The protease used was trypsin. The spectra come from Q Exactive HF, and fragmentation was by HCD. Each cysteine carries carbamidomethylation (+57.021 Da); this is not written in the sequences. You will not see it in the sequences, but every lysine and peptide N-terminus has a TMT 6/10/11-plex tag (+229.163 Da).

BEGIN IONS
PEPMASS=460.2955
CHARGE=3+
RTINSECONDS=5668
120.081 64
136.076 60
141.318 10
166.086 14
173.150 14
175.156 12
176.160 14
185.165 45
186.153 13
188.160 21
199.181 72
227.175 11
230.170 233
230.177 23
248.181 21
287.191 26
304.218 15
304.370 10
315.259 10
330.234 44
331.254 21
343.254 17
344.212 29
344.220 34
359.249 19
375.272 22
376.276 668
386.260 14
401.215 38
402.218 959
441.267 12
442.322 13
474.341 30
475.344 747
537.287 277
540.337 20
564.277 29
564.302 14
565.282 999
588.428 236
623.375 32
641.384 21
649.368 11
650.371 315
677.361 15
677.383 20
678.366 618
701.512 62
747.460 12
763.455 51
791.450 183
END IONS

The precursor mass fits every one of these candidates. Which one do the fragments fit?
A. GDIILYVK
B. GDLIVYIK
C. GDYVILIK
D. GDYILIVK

Select D (GDYILIVK). b and y ions matched to peaks: 4 for A, 3 for B, 4 for C and 9 for D.

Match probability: 99%
Annotated peaks:
136.08 immonium Y
199.18 internal IL-CO
227.18 internal IL
230.17 whole tag
287.19 b1
359.25 y1-NH3
376.28 y1
402.22 b2
475.34 y2
537.29 a3
565.28 b3
588.43 y3
650.37 a4
678.37 b4
701.51 y4
763.46 a5
791.45 b5